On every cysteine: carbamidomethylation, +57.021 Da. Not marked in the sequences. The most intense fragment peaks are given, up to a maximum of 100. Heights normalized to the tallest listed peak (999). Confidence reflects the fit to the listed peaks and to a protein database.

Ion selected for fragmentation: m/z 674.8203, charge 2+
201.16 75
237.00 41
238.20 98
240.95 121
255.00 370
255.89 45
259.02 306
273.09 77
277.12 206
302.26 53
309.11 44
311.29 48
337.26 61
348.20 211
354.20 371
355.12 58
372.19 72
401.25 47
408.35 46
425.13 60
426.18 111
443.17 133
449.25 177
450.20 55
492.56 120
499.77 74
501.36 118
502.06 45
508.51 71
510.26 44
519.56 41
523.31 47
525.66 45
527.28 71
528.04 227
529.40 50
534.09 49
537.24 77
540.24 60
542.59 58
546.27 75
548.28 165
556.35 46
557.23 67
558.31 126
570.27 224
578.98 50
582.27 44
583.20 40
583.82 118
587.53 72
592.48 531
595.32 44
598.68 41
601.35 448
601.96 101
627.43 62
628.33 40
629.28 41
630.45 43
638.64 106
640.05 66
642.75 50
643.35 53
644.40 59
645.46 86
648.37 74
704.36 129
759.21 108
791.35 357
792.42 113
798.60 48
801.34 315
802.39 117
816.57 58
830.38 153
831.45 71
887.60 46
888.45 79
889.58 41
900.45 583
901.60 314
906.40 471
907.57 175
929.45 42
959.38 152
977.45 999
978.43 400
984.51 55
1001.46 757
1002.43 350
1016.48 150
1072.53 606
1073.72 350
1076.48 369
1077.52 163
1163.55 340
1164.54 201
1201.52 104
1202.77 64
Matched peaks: 277.12: y2 | 348.20: y3 | 449.25: y4 | 548.28: y5 | 704.36: y6 | 791.35: y7 | 906.40: y8 | 977.45: y9 | 1076.48: y10 | 1163.55: y11 | 582.27: y11^2+ | 273.09: b3 | 372.19: b4 | 443.17: b5 | 558.31: b6 | 801.34: b8 | 900.45: b9 | 1001.46: b10 | 501.36: b10^2+ | 1072.53: b11 | 1201.52: b12 | 601.35: b12^2+ | 888.45: y8-H2O | 959.38: y9-H2O | 354.20: b4-H2O | 425.13: b5-H2O | 426.18: b5-NH3 | 540.24: b6-H2O | 984.51: b10-NH3 | 450.20: y4 M+1 | 792.42: y7 M+1 | 802.39: b8 M+1 | 889.58: y8-H2O M+1 | 901.60: b9 M+1 | 907.57: y8 M+1 | 978.43: y9 M+1 | 1002.43: b10 M+1 | 1073.72: b11 M+1 | 1077.52: y10 M+1 | 1164.54: y11 M+1
Proposed peptide: NASVADSRVTAEE
How sure: near certain, 99%
Close rivals: -
Mods: none; Precursor error: -0.4 ppm; Matched intensity: 65%; Cleavages seen: 11 of 12; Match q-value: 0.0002; Protein: HMG box-containing protein C28F2.11 (SPBC28F2.11, Q9USU7); Position in protein: 192-204; Organism: Schizosaccharomyces pombe; Stretches of unproven order: N1-A2

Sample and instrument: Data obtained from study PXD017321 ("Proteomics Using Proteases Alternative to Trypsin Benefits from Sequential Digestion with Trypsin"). Biological source: Schizosaccharomyces pombe OY26. Sample details: strain: oy26; material: whole cell lysate; extract: in-gel digest with GluC. The digesting enzyme was Glu-C. Acquisition details: instrument LTQ Orbitrap Elite, fragmentation CID. Expect fragment mass errors of up to 0.5 m/z.